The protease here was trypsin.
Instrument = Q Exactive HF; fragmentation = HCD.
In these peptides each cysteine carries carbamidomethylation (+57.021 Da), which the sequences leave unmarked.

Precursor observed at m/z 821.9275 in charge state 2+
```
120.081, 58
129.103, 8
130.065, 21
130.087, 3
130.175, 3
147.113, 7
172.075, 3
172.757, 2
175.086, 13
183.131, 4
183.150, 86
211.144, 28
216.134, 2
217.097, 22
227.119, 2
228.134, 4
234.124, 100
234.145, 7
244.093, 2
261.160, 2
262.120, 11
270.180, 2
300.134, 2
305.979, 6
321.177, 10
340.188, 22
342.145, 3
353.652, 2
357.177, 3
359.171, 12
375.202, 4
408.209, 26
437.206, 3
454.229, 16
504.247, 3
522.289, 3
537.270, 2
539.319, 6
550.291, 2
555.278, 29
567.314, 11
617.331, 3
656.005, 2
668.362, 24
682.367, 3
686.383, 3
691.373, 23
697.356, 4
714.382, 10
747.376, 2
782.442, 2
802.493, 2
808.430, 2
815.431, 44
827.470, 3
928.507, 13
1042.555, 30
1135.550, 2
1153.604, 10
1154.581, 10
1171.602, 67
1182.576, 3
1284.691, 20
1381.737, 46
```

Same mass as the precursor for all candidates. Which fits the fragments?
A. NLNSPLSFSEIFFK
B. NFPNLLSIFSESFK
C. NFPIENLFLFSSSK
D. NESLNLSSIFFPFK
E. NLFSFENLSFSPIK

C, sequence NFPIENLFLFSSSK. b and y ion matches: 2 for A, 6 for B, 15 for C, 2 for D and 3 for E.

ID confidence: 99%
Labelled peaks: 147.113 = y1+, 234.145 = y2+, 321.177 = y3+, 408.209 = y4+, 555.278 = y5+, 668.362 = y6+, 815.431 = y7+, 928.507 = y8+, 1042.555 = y9+, 1171.602 = y10+, 1284.691 = y11+, 1381.737 = y12+, 691.373 = y12++, 262.120 = b2+, 359.171 = b3+, 129.103 = y1-H2O+, 130.087 = y1-NH3+, 216.134 = y2-H2O+, 537.270 = y5-H2O+, 1154.581 = y10-NH3+, 682.367 = y12-H2O++, 342.145 = b3-NH3+, 234.124 = a2+, 183.150 = int PI-CO, 211.144 = int PI, 228.134 = int NL, 244.093 = int EN, 261.160 = int LF, 340.188 = int PIE, 357.177 = int IEN, 375.202 = int NLF, 454.229 = int PIEN, 504.247 = int ENLF, 567.314 = int PIENL, 714.382 = int PIENLF, 120.081 = F immonium